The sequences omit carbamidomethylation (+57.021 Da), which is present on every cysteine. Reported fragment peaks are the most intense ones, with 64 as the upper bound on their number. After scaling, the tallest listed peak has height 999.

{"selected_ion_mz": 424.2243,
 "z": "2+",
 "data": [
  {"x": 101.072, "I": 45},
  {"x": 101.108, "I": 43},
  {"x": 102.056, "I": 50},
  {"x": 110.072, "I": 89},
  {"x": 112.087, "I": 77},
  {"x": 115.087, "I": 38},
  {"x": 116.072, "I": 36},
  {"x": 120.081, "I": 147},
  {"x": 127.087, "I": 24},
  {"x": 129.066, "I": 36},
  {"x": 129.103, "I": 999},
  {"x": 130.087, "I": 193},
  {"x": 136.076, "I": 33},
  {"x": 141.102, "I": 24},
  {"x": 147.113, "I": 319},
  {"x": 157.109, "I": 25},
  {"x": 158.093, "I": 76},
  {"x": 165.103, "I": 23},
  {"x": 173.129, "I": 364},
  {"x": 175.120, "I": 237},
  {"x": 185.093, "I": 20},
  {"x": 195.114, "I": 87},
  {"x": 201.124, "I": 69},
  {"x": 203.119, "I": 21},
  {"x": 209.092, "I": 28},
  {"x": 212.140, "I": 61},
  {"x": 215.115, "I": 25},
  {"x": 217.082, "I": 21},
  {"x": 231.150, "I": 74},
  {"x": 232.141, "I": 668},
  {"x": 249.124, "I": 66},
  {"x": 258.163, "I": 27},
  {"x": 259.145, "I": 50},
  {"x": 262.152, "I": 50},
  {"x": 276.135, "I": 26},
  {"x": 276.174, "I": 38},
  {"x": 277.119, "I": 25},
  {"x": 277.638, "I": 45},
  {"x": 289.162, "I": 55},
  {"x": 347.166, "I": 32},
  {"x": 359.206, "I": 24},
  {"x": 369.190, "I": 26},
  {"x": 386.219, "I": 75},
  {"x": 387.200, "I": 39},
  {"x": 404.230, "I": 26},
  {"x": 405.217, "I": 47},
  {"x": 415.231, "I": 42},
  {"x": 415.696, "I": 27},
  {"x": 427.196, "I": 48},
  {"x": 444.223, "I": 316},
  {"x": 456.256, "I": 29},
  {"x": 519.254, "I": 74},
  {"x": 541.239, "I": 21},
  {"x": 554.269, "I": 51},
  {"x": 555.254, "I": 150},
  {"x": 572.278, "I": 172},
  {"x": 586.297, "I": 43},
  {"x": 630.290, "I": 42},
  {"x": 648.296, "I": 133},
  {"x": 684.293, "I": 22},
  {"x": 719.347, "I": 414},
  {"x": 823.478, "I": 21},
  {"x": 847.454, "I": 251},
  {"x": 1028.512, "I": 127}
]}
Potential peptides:
* KFQPDGR [very strong]
Precursor error: -0.9 ppm; Bonds covered: 6 of 6
Peak identities: 101.07 is imm Q, 101.11 is a1, 112.09 is imm R-NH3, 120.08 is imm F, 157.11 is y1-H2O, 158.09 is y1-NH3, 175.12 is y1, 215.12 is y2-NH3, 232.14 is y2, 258.16 is b2-H2O, 259.15 is b2-NH3, 276.14 is int(FQ), 276.17 is b2, 277.64 is y5-H2O(2+), 347.17 is y3, 386.22 is b3-H2O, 387.20 is b3-NH3, 404.23 is b3, 427.20 is y4-NH3, 444.22 is y4, 554.27 is y5-H2O, 555.25 is y5-NH3, 572.28 is y5, 719.35 is y6

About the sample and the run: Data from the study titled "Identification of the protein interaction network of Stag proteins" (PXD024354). Sample: Homo sapiens. Sample details: strain: HCT116 RAD21-mAID-mClover OsTIR1; material: chromatin-bound protein immunoprecipitate. Protease: trypsin. Instrument for these spectra: Q Exactive. These are deconvoluted peaks, so an ion of higher charge, the precursor included, can appear at its 1+ m/z.